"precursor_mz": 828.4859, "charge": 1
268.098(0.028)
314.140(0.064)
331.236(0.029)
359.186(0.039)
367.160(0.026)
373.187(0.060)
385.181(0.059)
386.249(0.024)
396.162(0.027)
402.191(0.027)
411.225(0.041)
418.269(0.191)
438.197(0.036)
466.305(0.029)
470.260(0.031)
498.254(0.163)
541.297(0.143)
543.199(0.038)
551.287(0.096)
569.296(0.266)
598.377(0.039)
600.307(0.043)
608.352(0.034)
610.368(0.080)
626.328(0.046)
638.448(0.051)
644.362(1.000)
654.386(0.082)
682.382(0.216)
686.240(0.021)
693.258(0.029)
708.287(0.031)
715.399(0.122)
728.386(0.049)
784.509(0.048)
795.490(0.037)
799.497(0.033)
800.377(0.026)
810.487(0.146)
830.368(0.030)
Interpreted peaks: 331.236 (y3 +AIK) | 418.269 (y4 +S) | 644.362 (y6 +PE) | 715.399 (y7 +A) | 411.225 (b4) | 498.254 (b5 +S) | 569.296 (b6 +A) | 682.382 (b7 +I) | 551.287 (b6-H2O) | 470.260 (a5) | 541.297 (a6) | 654.386 (a7) | 810.487 (precursor-H2O) | 314.140 (internal PES)
Rank 1: IAPESAIK
ID confidence: high, 99%
Elemental formula: C37H65N9O12; Theoretical neutral mass: 827.4753 Da; Precursor mass error: +4.0 ppm; Bond coverage: 6 of 7; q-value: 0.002; Observed mass: 827.479 Da; Order taken from the database: P3-E4

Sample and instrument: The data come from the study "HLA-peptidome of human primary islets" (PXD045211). The sample was obtained from Homo sapiens. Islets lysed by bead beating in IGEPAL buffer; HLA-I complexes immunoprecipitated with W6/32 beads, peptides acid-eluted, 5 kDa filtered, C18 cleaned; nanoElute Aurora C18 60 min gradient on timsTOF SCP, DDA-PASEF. Recorded for this sample: material: pancreatic islets; clinical group: non-diabetic donor; treatment: none (untreated); extract: HLA class I-bound peptides (W6/32 immunoprecipitation). These peptides were analyzed without prior protease digestion. The data come from timsTOF SCP.